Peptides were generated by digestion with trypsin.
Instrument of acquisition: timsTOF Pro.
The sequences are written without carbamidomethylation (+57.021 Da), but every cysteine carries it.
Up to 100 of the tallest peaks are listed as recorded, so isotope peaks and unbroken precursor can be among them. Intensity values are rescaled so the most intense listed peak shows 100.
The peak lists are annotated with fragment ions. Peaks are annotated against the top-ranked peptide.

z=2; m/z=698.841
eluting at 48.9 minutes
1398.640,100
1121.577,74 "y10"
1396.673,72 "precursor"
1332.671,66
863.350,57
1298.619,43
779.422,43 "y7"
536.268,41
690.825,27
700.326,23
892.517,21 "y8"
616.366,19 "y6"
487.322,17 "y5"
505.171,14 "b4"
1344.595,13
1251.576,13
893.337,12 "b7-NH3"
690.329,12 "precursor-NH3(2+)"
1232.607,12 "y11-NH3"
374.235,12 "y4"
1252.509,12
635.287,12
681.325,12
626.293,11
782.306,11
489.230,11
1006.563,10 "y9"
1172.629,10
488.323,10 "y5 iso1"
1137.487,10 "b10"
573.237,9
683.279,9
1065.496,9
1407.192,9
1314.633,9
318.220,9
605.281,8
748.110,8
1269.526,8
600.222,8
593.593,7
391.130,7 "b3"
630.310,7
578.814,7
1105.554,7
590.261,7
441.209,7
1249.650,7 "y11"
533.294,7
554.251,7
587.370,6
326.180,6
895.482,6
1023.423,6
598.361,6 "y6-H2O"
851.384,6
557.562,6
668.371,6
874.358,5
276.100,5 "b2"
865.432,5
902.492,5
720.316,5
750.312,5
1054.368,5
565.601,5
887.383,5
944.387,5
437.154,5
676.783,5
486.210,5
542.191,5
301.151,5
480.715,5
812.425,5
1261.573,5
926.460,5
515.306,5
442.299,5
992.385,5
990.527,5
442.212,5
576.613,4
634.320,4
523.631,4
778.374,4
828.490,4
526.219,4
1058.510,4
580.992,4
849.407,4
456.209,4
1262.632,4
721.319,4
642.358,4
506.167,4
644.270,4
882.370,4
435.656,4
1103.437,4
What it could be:
1) M[Oxidation]QDNIYEIGGIK (very strong)
Modifications: oxidation on M1
Backbone bonds with an ion: 9 of 11
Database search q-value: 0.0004
Precursor neutral mass: 1395.667 Da
Order taken from the database: I11-K12